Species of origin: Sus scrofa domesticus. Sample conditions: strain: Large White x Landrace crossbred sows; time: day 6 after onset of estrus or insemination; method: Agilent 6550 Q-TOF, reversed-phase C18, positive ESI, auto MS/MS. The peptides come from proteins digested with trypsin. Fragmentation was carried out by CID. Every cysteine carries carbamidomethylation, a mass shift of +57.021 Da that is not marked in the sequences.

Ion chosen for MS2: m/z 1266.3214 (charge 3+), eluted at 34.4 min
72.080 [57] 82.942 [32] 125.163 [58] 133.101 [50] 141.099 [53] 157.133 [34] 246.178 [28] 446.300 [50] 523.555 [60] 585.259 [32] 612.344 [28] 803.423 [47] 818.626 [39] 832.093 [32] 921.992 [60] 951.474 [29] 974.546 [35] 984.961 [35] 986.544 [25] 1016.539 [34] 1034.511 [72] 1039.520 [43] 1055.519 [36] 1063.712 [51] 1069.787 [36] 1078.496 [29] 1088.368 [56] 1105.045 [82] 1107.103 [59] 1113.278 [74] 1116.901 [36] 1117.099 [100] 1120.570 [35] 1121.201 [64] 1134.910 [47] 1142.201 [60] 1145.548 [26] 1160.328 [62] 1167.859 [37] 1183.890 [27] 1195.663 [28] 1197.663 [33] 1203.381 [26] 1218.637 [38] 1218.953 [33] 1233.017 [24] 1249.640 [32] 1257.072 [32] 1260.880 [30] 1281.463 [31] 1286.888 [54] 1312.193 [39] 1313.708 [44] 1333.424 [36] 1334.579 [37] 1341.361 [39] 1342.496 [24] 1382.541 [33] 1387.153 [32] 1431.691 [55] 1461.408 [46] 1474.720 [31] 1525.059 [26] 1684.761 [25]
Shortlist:
- AIKDECDADLAEALPILESALAALDTLTAQDITVVK (tentative, 60%)
Peak labels: 246.18 y2; 446.30 y4; 974.55 y9; 157.13 a2; 72.08 immonium V